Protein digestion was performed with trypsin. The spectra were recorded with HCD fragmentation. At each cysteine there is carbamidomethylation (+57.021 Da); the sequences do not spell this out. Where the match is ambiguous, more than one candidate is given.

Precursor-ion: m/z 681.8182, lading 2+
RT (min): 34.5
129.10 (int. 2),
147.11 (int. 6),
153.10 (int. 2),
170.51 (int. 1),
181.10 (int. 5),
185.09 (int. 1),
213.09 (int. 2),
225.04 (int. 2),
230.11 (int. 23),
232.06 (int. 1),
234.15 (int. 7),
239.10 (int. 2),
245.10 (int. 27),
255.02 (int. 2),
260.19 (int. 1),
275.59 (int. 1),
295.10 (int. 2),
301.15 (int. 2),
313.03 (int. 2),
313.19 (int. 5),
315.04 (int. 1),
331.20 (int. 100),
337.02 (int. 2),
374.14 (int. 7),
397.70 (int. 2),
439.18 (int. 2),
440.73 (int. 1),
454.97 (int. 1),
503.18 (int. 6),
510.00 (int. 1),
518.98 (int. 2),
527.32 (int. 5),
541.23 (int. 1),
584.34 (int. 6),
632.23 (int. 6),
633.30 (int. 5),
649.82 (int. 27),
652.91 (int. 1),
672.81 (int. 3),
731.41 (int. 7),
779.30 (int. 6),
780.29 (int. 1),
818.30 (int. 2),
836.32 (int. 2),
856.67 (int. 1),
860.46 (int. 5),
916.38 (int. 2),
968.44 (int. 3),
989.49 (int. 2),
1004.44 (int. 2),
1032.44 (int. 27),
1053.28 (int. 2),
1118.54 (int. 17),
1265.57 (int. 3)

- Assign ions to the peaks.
  147.11: y1 +K | 234.15: y2 +S | 331.20: y3 +P | 527.32: y5 +PV | 584.34: y6 +G | 731.41: y7 +F | 860.46: y8 +E | 989.49: y9 +E | 1118.54: y10 +E | 1265.57: y11 +M(+15.99) | 633.30: y11 2+ | 245.10: b2 +PM(+15.99) | 374.14: b3 +E | 503.18: b4 +E | 632.23: b5 +E | 779.30: b6 +F | 836.32: b7 +G | 1032.44: b9 +PV | 129.10: y1-H2O | 313.19: y3-H2O | 181.10: b2-CH4SO | 439.18: b4-CH4SO | 818.30: b7-H2O | 968.44: b9-CH4SO | 1004.44: a9 | 649.82: prec-CH4SO 2+ | 672.81: prec-H2O 2+ | 185.09: internal PS

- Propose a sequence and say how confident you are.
  PM(+15.99)EEEFGPVPSK
Confidence: almost certain

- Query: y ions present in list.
  y1, y2, y3, y5, y6, y7, y8, y9, y10 and y11.

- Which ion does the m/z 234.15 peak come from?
  You are looking at y2 at m/z 234.15, which corresponds to the last 2 residues (SK), charge 1+.

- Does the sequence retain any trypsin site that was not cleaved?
  No site was missed.